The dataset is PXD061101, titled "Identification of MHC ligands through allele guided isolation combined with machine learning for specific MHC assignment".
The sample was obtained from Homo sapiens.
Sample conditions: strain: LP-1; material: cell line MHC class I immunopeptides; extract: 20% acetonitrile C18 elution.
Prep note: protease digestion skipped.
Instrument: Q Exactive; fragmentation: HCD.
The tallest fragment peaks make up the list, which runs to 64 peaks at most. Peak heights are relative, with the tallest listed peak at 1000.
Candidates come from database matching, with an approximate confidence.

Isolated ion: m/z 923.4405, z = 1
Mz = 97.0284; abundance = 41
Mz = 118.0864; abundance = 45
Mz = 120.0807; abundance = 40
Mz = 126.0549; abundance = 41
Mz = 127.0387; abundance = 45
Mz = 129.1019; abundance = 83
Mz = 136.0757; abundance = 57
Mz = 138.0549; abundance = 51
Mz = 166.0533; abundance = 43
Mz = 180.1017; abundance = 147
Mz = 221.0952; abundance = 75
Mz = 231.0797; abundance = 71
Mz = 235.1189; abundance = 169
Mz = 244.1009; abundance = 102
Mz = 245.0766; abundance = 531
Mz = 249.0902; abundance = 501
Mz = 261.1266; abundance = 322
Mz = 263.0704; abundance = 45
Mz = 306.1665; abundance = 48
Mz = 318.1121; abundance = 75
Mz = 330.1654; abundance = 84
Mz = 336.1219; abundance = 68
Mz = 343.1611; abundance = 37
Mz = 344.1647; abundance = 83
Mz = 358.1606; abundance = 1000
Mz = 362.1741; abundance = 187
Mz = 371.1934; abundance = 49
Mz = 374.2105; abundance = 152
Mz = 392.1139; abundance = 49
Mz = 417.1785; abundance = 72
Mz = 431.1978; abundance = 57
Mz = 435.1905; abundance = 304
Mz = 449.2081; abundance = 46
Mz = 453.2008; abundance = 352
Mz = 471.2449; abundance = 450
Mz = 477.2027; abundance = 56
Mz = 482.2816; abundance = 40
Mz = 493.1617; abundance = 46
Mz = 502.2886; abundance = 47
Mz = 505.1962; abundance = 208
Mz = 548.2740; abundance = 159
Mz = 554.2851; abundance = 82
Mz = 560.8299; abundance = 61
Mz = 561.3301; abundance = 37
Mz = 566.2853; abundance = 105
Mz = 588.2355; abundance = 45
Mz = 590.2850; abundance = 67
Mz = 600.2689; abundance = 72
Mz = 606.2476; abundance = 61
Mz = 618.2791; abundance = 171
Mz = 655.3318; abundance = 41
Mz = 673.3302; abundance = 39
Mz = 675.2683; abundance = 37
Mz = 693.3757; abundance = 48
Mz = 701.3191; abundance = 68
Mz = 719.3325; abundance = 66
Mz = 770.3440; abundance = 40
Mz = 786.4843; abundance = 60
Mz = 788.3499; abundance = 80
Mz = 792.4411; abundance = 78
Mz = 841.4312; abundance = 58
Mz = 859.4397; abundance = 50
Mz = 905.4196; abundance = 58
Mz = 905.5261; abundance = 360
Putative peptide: DEIIM(ox)TSV 0.99
Modifications: oxidation on M5
Formula: C38H66N8O16S
Monoisotopic mass: 922.4317 Da
Intensity explained: 69%
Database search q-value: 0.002
Taxon: Homo sapiens
Measured neutral mass: 922.433 Da
Marked peaks:
* 118.0864 = y1
* 221.0952 = int. M(ox)T-28
* 231.0797 = int. M(ox)T-18
* 245.0766 = b2
* 249.0902 = int. M(ox)T
* 261.1266 = int. IM(ox)
* 306.1665 = y3
* 318.1121 = int. M(ox)TS-18
* 330.1654 = a3
* 336.1219 = int. M(ox)TS
* 344.1647 = int. IM(ox)T-18
* 358.1606 = b3
* 362.1741 = int. IM(ox)T
* 374.2105 = int. IIM(ox)
* 435.1905 = y4-18
* 449.2081 = int. IM(ox)TS
* 453.2008 = y4
* 471.2449 = b4
* 502.2886 = y5-64
* 548.2740 = y5-18
* 554.2851 = b5-64
* 566.2853 = y5
* 590.2850 = a5
* 600.2689 = b5-18
* 618.2791 = b5
* 655.3318 = b6-64
* 701.3191 = b6-18
* 719.3325 = b6
* 788.3499 = b7-18
* 859.4397 = p-64
* 905.4196 = p-18